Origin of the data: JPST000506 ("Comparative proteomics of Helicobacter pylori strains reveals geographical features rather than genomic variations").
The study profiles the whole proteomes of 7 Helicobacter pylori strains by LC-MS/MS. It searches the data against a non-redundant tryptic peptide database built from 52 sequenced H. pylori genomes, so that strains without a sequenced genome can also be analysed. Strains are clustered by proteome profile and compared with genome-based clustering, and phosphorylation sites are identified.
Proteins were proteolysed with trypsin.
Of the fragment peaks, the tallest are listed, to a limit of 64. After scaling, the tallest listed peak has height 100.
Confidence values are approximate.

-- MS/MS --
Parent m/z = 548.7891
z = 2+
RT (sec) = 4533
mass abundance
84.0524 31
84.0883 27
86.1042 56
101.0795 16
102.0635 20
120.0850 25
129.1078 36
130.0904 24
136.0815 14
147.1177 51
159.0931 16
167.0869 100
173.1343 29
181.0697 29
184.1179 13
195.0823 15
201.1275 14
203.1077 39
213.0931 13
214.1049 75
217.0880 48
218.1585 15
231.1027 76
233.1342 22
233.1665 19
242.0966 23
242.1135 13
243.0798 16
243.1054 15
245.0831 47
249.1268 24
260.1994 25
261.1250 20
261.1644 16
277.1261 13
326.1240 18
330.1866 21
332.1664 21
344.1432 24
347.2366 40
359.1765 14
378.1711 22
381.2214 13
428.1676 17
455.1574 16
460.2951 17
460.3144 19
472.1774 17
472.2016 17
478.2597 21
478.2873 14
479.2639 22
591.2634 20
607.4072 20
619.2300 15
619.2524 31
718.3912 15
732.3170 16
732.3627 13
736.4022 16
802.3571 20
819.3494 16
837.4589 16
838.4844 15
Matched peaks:
ion	m/z
y1 +K	147.12
y2 +L	260.20
y3 +S	347.24
y4 +L	460.31
y5 +F	607.41
y6 +E	736.40
y7 +T	837.46
y1-NH3	130.09
y6-H2O	718.39
b2-H2O	242.10
b2-NH3	243.08
b3-NH3	344.14
b4-H2O	472.18
b5-H2O	619.25
b6-H2O	732.32
b7-H2O	819.35
TEF internal	378.17
ID: QMTEFLSLK (very strong)
Mods: none | Chemical formula: C49H81N11O15S | Monoisotopic mass: 1095.5634 Da | Intensity explained: 25% | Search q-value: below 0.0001 | Precursor neutral mass: 1095.564 Da